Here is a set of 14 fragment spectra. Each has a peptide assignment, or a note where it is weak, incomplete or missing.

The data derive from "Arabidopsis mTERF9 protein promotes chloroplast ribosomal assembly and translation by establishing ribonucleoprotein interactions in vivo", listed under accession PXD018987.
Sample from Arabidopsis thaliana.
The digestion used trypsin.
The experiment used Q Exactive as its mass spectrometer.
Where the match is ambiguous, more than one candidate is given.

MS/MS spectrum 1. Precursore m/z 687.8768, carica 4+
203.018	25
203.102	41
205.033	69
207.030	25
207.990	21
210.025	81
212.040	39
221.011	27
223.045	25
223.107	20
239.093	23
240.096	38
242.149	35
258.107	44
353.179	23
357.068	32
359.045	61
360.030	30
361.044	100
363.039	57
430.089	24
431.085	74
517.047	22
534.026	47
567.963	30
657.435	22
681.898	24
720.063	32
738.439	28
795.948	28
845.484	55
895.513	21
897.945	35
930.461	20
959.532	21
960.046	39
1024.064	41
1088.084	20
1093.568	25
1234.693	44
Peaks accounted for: 657.435 = y5, 1234.693 = y10, 681.898 = y11^2 +K, 738.439 = y12^2 +L, 795.948 = y13^2 +D, 845.484 = y14^2 +V, 959.532 = y16^2 +EV, 1024.064 = y17^2 +E, 1088.084 = y18^2 +Q, 203.102 = b2 +TT, 897.945 = b16-H2O^2, 1093.568 = b19-H2O^2
Sequences that fit:
* TTEQLQEEVVDLKGELFMLRLQK as its M+1 isotope (prob. 0.90)

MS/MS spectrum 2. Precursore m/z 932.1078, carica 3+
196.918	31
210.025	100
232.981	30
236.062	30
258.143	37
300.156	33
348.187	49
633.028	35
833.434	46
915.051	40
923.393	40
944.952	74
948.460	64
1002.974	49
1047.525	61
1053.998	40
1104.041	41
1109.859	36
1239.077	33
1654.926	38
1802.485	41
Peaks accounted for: 348.187 = y3 +NSK, 833.434 = y7, 948.460 = y8 +D, 1047.525 = y9 +V, 944.952 = y17^2, 300.156 = b3 +LAD, 1239.077 = y23-NH3^2
Sequences that fit:
* LADSNSTTN(+0.98)GNKDAENLVDKLEDNSK as its M+1 isotope (prob. 0.50)
* LADSN(+0.98)STTNGNKDAENLVDKLEDNSK as its M+1 isotope (prob. 0.05)
* something else (prob. 0.45)

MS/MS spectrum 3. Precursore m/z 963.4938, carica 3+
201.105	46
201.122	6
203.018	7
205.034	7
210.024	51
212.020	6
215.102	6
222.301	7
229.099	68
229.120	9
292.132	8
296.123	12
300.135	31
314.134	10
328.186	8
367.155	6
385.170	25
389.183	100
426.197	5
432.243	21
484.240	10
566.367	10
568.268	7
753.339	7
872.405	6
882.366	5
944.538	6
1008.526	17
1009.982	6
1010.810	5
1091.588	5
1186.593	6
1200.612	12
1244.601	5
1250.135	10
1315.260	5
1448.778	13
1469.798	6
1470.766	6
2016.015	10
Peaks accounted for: 292.132 = y3 +MAA, 389.183 = y4 +P, 872.405 = y9, 1448.778 = b12, 2016.015 = b19, 1008.526 = b19^2, 1200.612 = b23^2, 1250.135 = b24^2 +V, 296.123 = int(PSE-H2O), 300.135 = int(PMA), 314.134 = int(PSE), 385.170 = int(APSE), 426.197 = int(PDAAA), 484.240 = int(PSEAV)
Sequences that fit:
* KKAVEIHHGWYVPDAAAAAPSEAVPMAA as its M+1 isotope (prob. 0.60)
* something else (prob. 0.40)

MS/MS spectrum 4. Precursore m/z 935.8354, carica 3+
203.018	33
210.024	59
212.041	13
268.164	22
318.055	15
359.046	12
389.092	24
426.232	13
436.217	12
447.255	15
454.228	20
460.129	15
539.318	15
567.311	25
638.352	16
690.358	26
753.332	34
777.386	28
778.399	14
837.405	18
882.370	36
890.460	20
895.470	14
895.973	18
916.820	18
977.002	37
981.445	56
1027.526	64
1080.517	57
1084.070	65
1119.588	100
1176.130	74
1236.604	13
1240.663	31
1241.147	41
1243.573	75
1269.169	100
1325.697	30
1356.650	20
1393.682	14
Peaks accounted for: 837.405 = y7, 895.470 = y15^2, 977.002 = y16^2 +Y, 1027.526 = y17^2 +T, 1084.070 = y18^2 +L, 1119.588 = y19^2 +A, 1176.130 = y20^2 +L, 1269.169 = y22^2 +GE, 1325.697 = y23^2 +L, 268.164 = b3 +GPL, 454.228 = b5 +GE, 567.311 = b6 +L, 638.352 = b7 +A, 690.358 = y6-H2O, 436.217 = b5-H2O, 426.232 = a5, 539.318 = a6, 895.973 = y15^2 M+1
Sequences that fit:
* GPLGELALTYPREVELTKEESGFLR as its M+1 isotope (prob. 0.90)

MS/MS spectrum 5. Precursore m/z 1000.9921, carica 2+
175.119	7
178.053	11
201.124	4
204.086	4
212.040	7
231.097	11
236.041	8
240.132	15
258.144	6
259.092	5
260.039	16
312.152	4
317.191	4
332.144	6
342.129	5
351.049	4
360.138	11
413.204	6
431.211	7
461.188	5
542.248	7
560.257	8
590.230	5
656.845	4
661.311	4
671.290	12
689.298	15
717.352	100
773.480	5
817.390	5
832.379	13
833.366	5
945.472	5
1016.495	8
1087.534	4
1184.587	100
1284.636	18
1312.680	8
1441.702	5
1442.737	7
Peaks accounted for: 175.119 = y1 +R, 317.191 = y3 +AA, 717.352 = y7, 832.379 = y8 +D, 945.472 = y9 +L, 1016.495 = y10 +A, 1087.534 = y11 +A, 1184.587 = y12 +P, 1312.680 = y13 +K, 656.845 = y13^2, 1441.702 = y14 +E, 201.124 = b2 +VT, 431.211 = b4 +ET, 560.257 = b5 +E, 689.298 = b6 +E, 817.390 = b7 +K, 1284.636 = b12, 312.152 = b3-H2O, 413.204 = b4-H2O, 542.248 = b5-H2O, 671.290 = b6-H2O, 231.097 = int(TE), 240.132 = int(PAA), 258.144 = int(EK), 259.092 = int(EE), 332.144 = int(TET), 342.129 = int(ETE-H2O), 360.138 = int(ETE), 461.188 = int(TETE)
Sequences that fit:
* VTETEEKPAALDPSSEAAR (prob. 0.99)

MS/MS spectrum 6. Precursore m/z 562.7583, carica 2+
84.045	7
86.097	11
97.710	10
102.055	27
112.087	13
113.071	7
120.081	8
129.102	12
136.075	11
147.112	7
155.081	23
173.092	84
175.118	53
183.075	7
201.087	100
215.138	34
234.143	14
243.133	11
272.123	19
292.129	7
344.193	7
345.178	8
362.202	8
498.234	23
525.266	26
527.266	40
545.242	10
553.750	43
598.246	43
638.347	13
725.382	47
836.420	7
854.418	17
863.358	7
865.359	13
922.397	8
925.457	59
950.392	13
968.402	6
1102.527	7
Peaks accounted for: 175.118 = y1 +R, 527.266 = y4 +QHS, 498.234 = y8^2, 243.133 = b2 +EI, 598.246 = b5 +AFD(+21.98), 863.358 = b7 +QH, 950.392 = b8 +S, 865.359 = y7-NH3, 102.055 = a1, 215.138 = a2, 922.397 = a8, 553.750 = prec-H2O^2, 84.045 = Imm-E-H2O, 86.097 = Imm-L/I, 112.087 = Imm-R-NH3, 120.081 = Imm-F
Sequences that fit:
* EIAFDQHSR and a sodium ion in place of a proton (+21.982 Da), position not fixed by the fragments (prob. 0.90)

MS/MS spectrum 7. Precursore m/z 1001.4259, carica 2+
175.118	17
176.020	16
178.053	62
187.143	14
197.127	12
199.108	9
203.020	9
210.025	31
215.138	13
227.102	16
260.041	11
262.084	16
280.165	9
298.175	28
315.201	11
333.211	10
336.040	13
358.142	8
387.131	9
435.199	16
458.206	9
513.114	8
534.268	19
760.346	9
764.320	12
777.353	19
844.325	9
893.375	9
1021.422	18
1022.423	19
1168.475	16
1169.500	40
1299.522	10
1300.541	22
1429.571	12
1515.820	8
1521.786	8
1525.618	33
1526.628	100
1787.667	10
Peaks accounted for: 175.118 = y1 +R, 435.199 = y3 +ME, 534.268 = y4 +V, 777.353 = y6 +QD, 1021.422 = y8 +ED, 1168.475 = y9 +F, 1299.522 = y10 +M, 1525.618 = y12 +PE, 215.138 = b2 +LT, 197.127 = b2-H2O, 298.175 = b3-H2O, 458.206 = b4-H2O, 187.143 = a2, 358.142 = int(PEM), 387.131 = int(C(+57.02)PE), 1022.423 = y8 M+1, 1526.628 = y12 M+1
Sequences that fit:
* LTTC(+57.02)PEMFEDQDVMER as its M+1 isotope (prob. 0.99)

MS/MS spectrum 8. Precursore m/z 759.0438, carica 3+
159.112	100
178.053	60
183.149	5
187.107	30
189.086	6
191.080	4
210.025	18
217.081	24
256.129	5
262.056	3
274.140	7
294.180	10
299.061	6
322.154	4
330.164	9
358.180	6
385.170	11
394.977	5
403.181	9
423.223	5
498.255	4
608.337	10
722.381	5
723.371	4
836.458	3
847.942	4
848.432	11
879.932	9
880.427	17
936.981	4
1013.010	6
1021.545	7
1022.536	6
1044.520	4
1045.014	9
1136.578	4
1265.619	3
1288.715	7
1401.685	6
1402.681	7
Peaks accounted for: 294.180 = y2 +FK, 423.223 = y3 +E, 608.337 = y5 +GK, 723.371 = y6 +N(+0.98), 836.458 = y7 +L, 1022.536 = y8 +W, 1265.619 = y10 +QD, 1402.681 = y11 +H, 880.427 = y14^2 +PIM(+15.99), 936.981 = y15^2 +L, 1045.014 = y17^2 +SE, 187.107 = b2 +SV, 274.140 = b3 +S, 403.181 = b4 +E, 848.432 = y14-CH4SO^2, 1013.010 = y17-CH4SO^2, 256.129 = b3-H2O, 385.170 = b4-H2O, 498.255 = b5-H2O, 159.112 = a2, 189.086 = int(SE-CO), 217.081 = int(SE), 330.164 = int(SEL), 358.180 = int(PIM(+15.99))
Sequences that fit:
* SVSELPIM(+15.99)HQDWLN(+0.98)GKEFK (prob. 0.55)
* SVSELPIM(+15.99)HQ(+0.98)DWLNGKEFK (prob. 0.40)
The fragments leave the site open.

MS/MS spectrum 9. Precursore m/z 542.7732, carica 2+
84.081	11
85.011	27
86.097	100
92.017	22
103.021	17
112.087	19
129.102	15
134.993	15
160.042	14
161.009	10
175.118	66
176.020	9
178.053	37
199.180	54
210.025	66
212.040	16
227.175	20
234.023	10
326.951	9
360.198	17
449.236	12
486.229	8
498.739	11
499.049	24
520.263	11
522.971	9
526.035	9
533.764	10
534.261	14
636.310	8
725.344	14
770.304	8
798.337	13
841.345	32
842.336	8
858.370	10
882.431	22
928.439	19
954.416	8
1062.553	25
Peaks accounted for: 175.118 = y1 +R, 360.198 = y3 +NA, 636.310 = y5 +FE, 858.370 = y7 +AE(+21.98), 486.229 = y8^2 +L, 227.175 = b2 +LL, 449.236 = b4 +AE(+21.98), 725.344 = b6 +FE, 770.304 = y6-NH3, 841.345 = y7-NH3, 954.416 = y8-NH3, 199.180 = a2, 533.764 = prec-H2O^2, 534.261 = prec-NH3^2, 86.097 = Imm-L/I, 112.087 = Imm-R-NH3
Sequences that fit:
* LLAEFENAR with a sodium ion in place of a proton (+21.982 Da); the site is not settled (prob. 0.90)

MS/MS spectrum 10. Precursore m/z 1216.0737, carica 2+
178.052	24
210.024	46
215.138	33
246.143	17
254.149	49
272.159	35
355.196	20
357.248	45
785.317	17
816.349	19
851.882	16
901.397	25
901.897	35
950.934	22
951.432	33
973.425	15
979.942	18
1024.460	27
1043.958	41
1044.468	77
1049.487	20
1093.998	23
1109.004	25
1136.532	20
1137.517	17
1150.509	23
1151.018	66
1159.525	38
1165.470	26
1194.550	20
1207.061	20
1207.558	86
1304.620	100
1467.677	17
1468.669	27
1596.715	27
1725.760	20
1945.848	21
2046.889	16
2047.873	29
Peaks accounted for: 246.143 = y2 +NL, 1049.487 = y10, 1136.532 = y11 +S, 1207.558 = y12 +A, 1304.620 = y13 +P, 1467.677 = y14 +Y, 1596.715 = y15 +E, 1725.760 = y16 +E, 1945.848 = y18 +GY, 2046.889 = y19 +T, 215.138 = b2 +IT, 272.159 = b3 +G, 254.149 = b3-H2O, 1207.061 = prec-H2O^2, 1468.669 = y14 M+1
Sequences that fit:
* ITGITGYEEYPASPNVAVGEVNL + a calcium ion in place of two protons (+37.947 Da) (site open) (prob. 0.90)

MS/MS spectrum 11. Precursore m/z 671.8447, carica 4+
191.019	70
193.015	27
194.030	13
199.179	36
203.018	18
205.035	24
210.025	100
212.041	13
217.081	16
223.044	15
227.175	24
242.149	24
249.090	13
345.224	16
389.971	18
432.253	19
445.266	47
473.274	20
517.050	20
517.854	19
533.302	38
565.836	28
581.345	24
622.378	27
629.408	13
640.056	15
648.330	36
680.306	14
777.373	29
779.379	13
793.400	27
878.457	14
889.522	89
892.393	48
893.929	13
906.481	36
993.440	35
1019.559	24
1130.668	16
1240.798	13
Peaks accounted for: 629.408 = y5, 889.522 = y7 +PY, 445.266 = y7^2, 1130.668 = y10 +GAL, 565.836 = y10^2, 622.378 = y11^2 +I, 249.090 = b2 +M(+15.99)T, 242.149 = int(IGA)
Sequences that fit:
* M(+15.99)TEVNRSDYDNVIGALPYLKVNR as its M+1 isotope (prob. 0.60)
* something else (prob. 0.40)

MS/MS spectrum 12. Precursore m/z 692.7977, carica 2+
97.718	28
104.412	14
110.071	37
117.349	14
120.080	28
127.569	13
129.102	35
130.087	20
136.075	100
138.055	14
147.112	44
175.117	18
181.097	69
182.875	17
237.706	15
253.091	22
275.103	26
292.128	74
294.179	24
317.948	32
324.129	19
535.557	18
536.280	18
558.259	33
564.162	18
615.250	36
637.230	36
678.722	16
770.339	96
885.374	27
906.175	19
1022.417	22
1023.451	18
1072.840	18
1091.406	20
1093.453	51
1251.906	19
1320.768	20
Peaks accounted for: 147.112 = y1 +K, 294.179 = y2 +F, 536.280 = y4 +NQ, 770.339 = y6 +PD(+21.98), 885.374 = y7 +D, 1022.417 = y8 +H, 1093.453 = y9 +A, 292.128 = b2 +YQ, 615.250 = b5 +AHD, 1091.406 = b9, 129.102 = y1-H2O, 130.087 = y1-NH3, 275.103 = b2-NH3, 253.091 = int(HD), 324.129 = int(AHD), 110.071 = Imm-H, 120.080 = Imm-F, 136.075 = Imm-Y
Sequences that fit:
* YQAHDPDNQFK with a sodium ion in place of a proton (+21.982 Da); the site is not settled (prob. 0.90)

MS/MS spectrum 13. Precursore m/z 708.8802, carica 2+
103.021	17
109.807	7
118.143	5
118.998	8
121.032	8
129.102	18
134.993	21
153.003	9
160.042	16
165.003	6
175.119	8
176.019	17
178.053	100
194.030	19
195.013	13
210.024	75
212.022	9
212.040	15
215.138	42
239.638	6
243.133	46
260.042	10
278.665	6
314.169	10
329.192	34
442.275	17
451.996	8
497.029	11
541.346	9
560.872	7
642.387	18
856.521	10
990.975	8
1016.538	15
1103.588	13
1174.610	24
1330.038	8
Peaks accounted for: 175.119 = y1 +R, 329.192 = y3 +PG, 442.275 = y4 +L, 541.346 = y5 +V, 642.387 = y6 +T, 856.521 = y8 +TL, 1016.538 = y10 +GC, 1103.588 = y11 +S, 1174.610 = y12 +A, 243.133 = b2 +LE, 314.169 = b3 +A, 215.138 = a2
Sequences that fit:
* LEASGCTLTVLPGR (prob. 0.99)

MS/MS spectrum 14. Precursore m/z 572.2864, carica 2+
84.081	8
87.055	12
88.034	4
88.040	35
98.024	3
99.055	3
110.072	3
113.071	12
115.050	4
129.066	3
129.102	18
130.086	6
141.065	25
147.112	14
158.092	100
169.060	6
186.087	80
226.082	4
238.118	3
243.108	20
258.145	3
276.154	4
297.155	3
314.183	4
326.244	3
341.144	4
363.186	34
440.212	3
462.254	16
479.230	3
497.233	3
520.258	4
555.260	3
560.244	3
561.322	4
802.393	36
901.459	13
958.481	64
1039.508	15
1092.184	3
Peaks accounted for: 147.112 = y1 +K, 276.154 = y2 +E, 363.186 = y3 +S, 462.254 = y4 +V, 561.322 = y5 +V, 802.393 = y8 +N(-17.03)GS, 901.459 = y9 +V, 958.481 = y10 +G, 186.087 = b2 +NA, 243.108 = b3 +G, 129.102 = y1-H2O, 130.086 = y1-NH3, 258.145 = y2-H2O, 169.060 = b2-NH3, 226.082 = b3-NH3, 87.055 = a1, 158.092 = a2, 129.066 = int(AG), 341.144 = int(VN(-17.03)GS), 84.081 = Imm-K-NH3
Sequences that fit:
* NAGVN(-17.03)GSVVSEK (prob. 0.70)
* something else (prob. 0.30)